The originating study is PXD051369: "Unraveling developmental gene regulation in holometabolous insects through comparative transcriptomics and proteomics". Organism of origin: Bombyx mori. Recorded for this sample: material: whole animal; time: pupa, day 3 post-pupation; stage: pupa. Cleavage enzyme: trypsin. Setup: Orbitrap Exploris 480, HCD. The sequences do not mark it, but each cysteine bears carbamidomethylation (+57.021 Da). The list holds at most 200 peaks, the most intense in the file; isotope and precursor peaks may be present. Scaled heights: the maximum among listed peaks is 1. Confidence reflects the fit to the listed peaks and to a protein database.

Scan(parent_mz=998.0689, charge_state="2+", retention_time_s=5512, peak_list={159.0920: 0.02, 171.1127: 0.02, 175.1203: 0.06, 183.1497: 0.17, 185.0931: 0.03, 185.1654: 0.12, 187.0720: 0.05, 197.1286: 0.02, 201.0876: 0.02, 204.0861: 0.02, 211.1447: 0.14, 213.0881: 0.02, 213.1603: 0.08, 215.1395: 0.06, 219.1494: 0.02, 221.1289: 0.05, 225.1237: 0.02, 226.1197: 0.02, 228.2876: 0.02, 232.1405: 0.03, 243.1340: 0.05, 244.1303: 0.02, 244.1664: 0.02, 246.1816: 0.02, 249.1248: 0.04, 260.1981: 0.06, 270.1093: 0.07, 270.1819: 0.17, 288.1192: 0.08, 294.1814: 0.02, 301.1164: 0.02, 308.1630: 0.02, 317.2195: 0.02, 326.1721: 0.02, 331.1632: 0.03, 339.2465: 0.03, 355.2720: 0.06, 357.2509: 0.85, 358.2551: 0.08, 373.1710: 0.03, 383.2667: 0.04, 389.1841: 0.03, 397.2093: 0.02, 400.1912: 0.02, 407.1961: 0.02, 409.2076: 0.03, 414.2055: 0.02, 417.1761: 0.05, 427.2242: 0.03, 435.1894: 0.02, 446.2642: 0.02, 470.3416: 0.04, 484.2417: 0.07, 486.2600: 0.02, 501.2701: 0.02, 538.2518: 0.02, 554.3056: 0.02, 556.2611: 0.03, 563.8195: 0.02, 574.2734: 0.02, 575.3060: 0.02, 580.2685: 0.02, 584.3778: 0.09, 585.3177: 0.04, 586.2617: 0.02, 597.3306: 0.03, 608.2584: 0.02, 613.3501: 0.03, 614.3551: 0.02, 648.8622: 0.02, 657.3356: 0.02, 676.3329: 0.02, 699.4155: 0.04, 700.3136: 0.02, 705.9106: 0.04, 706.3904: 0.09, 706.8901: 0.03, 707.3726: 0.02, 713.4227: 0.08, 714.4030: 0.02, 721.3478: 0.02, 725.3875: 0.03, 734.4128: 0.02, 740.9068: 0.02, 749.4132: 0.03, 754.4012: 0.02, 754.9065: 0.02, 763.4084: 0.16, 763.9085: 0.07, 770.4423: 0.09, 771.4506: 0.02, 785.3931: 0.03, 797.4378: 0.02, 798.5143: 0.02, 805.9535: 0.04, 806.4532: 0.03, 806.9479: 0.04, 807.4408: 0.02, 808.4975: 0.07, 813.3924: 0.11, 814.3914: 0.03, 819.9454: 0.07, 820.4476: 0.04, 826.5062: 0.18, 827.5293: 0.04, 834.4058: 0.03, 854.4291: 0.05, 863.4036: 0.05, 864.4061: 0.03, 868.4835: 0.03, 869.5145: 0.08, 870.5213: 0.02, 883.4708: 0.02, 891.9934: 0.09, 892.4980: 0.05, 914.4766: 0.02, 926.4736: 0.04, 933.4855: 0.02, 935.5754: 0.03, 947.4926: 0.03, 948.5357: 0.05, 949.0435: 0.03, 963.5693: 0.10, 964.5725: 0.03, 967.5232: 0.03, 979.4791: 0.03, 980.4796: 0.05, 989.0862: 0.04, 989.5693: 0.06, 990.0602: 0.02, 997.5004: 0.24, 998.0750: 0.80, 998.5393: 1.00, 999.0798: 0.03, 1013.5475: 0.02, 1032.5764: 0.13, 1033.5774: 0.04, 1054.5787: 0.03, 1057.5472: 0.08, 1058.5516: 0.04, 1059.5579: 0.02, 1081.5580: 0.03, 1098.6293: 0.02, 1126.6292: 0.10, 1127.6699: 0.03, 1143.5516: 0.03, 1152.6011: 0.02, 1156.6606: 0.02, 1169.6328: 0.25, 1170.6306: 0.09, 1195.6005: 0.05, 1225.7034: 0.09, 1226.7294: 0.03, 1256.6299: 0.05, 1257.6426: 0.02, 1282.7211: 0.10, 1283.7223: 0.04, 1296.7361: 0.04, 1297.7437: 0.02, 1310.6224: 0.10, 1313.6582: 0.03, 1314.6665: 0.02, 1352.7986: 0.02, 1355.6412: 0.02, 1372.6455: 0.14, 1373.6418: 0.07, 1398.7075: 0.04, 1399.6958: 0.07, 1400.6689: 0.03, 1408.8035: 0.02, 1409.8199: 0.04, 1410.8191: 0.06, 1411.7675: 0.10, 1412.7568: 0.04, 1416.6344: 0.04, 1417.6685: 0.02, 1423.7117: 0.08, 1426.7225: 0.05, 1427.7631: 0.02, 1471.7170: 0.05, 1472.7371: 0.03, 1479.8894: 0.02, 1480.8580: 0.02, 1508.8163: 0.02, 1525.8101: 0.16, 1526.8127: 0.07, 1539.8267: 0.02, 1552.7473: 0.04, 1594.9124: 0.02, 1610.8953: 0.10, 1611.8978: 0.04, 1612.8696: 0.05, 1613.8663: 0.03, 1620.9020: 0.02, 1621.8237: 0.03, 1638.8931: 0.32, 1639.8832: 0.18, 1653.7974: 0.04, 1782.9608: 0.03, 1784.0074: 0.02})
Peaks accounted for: y2 +IK 260.1981; y3 +P 357.2509; y4 +I 470.3416; y5 +N 584.3778; y7 +AD 770.4423; y8 +V 869.5145; y9 +Y 1032.5764; y10 +H 1169.6328; y11 +I 1282.7211; y12 +K 1410.8191; y12^2 705.9106; y14 +SD 1612.8696; y16 +GL 1782.9608; y16^2 891.9934; y17^2 +L 948.5357; b2 +VL 213.1603; b3 +G 270.1819; b4 +L 383.2667; b7 +SDK 713.4227; b8 +I 826.5062; b9 +H 963.5693; b10 +Y 1126.6292; b10^2 563.8195; b11 +V 1225.7034; b11^2 613.3501; b12 +A 1296.7361; b13 +D 1411.7675; b13^2 706.3904; b14 +N 1525.8101; b14^2 763.4084; b15 +I 1638.8931; b15^2 819.9454; b16^2 +P 868.4835; y10-17 1152.6011; y13-17 1508.8163; y16-17^2 883.4708; b8-18 808.4975; b14-18^2 754.4012; a2 185.1654; a4 355.2720; a8 798.5143; a9 935.5754; a10 1098.6293; a15 1610.8953; prec-17^2 989.5693; prec^2 998.0750; int(LG) 171.1127; int(IP-28) 183.1497; int(AD) 187.0720; int(IP) 211.1447; int(DK) 244.1303; int(ADN) 301.1164; int(SDK) 331.1632; int(GLSD) 373.1710; y3 iso1 358.2551; b13^2 iso1 706.8901; b14-18^2 iso1 754.9065; b14^2 iso1 763.9085; y7 iso1 771.4506; b15^2 iso1 820.4476; y8 iso1 870.5213; y16^2 iso1 892.4980; y17^2 iso1 949.0435; b9 iso1 964.5725; y9 iso1 1033.5774; y10 iso1 1170.6306; y11 iso1 1283.7223; b12 iso1 1297.7437; b14 iso1 1526.8127; a15 iso1 1611.8978; y14 iso1 1613.8663; b15 iso1 1639.8832
Candidate: VLGLSDKIHYVADNIPIK
Estimated confidence: confident
Not ruled out: none in contention
PTMs: none | Molecular formula: C92H151N23O26 | Theoretical neutral mass: 1994.1201 Da | Error: +1.6 ppm | Share of listed intensity explained: 55% | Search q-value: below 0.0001 | From protein: Transferrin (692564, O97158)
Likely also present: ELTTEIDNNIEQISSYK, 2+, precursor 998.99. Ions: b2 243.1340; y3 397.2093; y4 484.2417; b5 574.2734; y5 597.3306; y6 725.3875; y7 854.4291; y9 1081.5580; b10 1143.5516; y10 1195.6005; y11 1310.6224; y12 1423.7117; y13 1552.7473; y14 1653.7974